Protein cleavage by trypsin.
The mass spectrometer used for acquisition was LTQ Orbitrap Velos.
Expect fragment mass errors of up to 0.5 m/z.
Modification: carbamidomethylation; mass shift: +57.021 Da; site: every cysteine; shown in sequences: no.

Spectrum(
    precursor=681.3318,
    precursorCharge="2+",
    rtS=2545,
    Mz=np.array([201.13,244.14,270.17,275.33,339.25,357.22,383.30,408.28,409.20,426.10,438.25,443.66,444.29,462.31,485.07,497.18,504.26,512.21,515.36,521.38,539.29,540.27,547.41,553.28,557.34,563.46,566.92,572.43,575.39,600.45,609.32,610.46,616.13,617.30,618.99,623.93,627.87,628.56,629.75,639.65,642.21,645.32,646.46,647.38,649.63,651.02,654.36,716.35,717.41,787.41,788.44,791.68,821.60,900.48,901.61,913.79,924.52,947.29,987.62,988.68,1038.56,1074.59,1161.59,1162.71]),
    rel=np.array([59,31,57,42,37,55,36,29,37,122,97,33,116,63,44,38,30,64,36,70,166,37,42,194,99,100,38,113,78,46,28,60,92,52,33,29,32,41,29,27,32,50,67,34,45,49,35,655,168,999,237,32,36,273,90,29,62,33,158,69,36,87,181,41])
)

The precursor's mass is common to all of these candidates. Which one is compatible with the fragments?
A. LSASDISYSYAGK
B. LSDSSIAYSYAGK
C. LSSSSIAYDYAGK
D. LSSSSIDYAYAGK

(C)
b and y ions with a match: 6 for A, 5 for B, 14 for C and 11 for D.

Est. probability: 99%
Matched peaks: 275.33 y3; 438.25 y4; 553.28 y5; 716.35 y6; 787.41 y7; 900.48 y8; 987.62 y9; 1074.59 y10; 1161.59 y11; 201.13 b2; 462.31 b5; 575.39 b6; 646.46 b7; 924.52 b9; 572.43 y11-H2O 2+; 616.13 y12-H2O 2+; 270.17 b3-H2O; 357.22 b4-H2O; 444.29 b5-H2O; 557.34 b6-H2O; 547.41 a6; 647.38 b7 iso1; 717.41 y6 iso1; 788.44 y7 iso1; 901.61 y8 iso1; 988.68 y9 iso1; 1162.71 y11 iso1